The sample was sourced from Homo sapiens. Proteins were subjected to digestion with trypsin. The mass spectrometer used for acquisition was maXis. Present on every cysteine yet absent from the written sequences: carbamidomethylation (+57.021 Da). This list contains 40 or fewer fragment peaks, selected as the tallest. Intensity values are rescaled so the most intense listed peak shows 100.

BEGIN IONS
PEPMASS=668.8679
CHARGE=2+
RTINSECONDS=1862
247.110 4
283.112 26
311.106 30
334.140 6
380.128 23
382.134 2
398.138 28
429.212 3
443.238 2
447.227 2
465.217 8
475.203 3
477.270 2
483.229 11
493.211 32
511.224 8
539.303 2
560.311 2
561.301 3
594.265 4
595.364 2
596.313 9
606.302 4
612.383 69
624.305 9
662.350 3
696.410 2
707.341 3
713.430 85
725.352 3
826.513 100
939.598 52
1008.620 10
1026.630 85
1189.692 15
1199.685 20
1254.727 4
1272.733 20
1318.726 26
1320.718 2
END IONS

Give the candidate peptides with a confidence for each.
M(ox)YSIITPNILR
Confidence in the match: 99%
Other candidates: none

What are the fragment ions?
b2-CH4SO+ = 247.110, a2+ = 283.112, b2+ = 311.106, b3-CH4SO+ = 334.140, b3-H2O+ = 380.128, b3+ = 398.138, b4-CH4SO+ = 447.227, int(YSII) = 477.270, a4+ = 483.229, b4-H2O+ = 493.211, b4+ = 511.224, b5-CH4SO+ = 560.311, a5+ = 596.313, y5+ = 612.383, b5+ = 624.305, y6-NH3+ = 696.410, b6-H2O+ = 707.341, y6+ = 713.430, b6+ = 725.352, y7+ = 826.513, y8+ = 939.598, y9-H2O+ = 1008.620, y9+ = 1026.630, y10+ = 1189.692

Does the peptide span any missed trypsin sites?
Missed sites: 0.